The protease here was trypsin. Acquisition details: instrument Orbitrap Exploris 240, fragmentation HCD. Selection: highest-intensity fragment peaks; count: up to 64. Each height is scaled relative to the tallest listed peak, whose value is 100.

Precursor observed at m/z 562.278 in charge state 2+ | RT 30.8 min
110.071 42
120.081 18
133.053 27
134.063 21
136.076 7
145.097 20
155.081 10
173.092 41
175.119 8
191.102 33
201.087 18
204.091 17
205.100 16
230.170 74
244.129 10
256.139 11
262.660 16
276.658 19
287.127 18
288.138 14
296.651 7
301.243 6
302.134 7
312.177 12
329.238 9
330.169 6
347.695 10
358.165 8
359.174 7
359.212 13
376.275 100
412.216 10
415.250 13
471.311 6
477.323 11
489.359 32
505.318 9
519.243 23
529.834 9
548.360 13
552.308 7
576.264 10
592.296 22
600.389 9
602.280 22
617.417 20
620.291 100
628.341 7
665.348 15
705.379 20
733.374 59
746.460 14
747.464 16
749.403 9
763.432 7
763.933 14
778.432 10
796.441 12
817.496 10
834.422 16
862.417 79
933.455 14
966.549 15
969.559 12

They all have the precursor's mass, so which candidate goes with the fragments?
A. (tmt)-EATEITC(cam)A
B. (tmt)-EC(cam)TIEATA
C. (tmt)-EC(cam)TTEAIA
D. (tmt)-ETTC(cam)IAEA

B, which is (tmt)-EC(cam)TIEATA.

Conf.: confident, 98%
Matched peaks: 191.102 [y2+] | 359.212 [b1+] | 519.243 [b2+] | 620.291 [b3+] | 733.374 [b4+] | 862.417 [b5+] | 933.455 [b6+] | 173.092 [y2-H2O+] | 244.129 [y3-H2O+] | 602.280 [b3-H2O+] | 592.296 [a3+] | 705.379 [a4+] | 834.422 [a5+] | 302.134 [int(EAT)] | 230.170 [tag ion]